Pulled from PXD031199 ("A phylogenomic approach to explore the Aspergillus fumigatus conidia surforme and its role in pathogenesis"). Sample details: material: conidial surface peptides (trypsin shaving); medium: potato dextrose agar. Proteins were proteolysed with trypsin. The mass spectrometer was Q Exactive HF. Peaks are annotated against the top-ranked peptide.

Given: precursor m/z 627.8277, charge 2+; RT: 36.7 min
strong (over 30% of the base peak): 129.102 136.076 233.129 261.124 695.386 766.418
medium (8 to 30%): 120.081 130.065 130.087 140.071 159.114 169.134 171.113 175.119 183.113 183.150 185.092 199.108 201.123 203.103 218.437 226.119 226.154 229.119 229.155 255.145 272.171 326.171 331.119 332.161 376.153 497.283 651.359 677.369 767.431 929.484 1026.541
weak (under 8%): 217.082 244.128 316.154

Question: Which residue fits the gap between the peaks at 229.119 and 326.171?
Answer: Observed 97.052, residue mass 97.053, matched to proline (P).

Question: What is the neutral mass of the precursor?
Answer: The m/z less the proton mass (1.00728), all multiplied by 2, is 1253.641 Da.

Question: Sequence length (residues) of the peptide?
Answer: 11 amino acid residues.

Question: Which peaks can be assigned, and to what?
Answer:
136.076,imm Y
171.113,internal-PT-CO
175.119,y1+
199.108,internal-PT
201.123,a2+
226.119,internal-PQ
229.119,b2+
233.129,internal-PY-CO
255.145,y2-NH3+
261.124,internal-PY
272.171,y2+
326.171,b3+
332.161,internal-PYA
376.153,internal-DPY
497.283,y4+
677.369,y6-H2O+
695.386,y6+
766.418,y7+
929.484,y8+
1026.541,y9+

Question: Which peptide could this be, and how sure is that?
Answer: LDPYAPTPQPR (secure)

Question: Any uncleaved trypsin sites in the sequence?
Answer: Count: 0.

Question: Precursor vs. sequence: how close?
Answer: Expected m/z 627.8275; deviation +0.3 ppm.